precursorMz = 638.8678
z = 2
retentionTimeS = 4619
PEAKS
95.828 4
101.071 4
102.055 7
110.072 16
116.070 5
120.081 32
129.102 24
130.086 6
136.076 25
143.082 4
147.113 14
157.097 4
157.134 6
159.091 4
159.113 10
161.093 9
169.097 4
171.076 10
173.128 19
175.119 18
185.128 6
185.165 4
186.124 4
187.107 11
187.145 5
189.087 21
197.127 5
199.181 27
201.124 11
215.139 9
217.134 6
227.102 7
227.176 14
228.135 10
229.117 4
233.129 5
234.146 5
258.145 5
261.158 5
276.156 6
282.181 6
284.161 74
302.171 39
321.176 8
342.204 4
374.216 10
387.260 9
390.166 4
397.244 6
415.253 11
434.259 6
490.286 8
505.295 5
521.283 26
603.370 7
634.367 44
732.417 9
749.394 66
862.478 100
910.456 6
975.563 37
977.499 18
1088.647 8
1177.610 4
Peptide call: TSLILDIFAQR
Chance of being right: 99%
Theoretical neutral mass: 1275.7187 Da | Mass error: +1.8 ppm | Explained intensity: 67% | Bond coverage: 8 of 10 | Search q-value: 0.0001 | Observed mass: 1275.721 Da
Annotated peaks:
mz,ion
175.12,y_1
374.22,y_3
521.28,y_4
634.37,y_5
749.39,y_6
862.48,y_7
975.56,y_8
1088.65,y_9
189.09,b_2
302.17,b_3
415.25,b_4
171.08,b_2-H2O
284.16,b_3-H2O
397.24,b_4-H2O
161.09,a_2
387.26,a_4
173.13,internal SL-CO
199.18,internal LI-CO
201.12,internal SL
227.18,internal LI
229.12,internal LD
261.16,internal IF
342.20,internal ILD
101.07,Imm-Q
120.08,Imm-F

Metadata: Sampled organism(s): Maribacter sp. MAR_2009_72. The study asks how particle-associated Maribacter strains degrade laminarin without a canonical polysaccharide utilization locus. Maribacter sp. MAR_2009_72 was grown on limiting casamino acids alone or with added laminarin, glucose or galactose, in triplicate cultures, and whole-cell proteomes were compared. Sample conditions: strain: MAR_2009_72 (DSM 29384); material: cells; medium: HaHa_100V with 0.3 g/L casamino acids; treatment: galactose; dose: 2 g/L; time: harvest at OD600 0.25. Digest: trypsin. Instrument used: Q Exactive HF. Fragmentation used: HCD.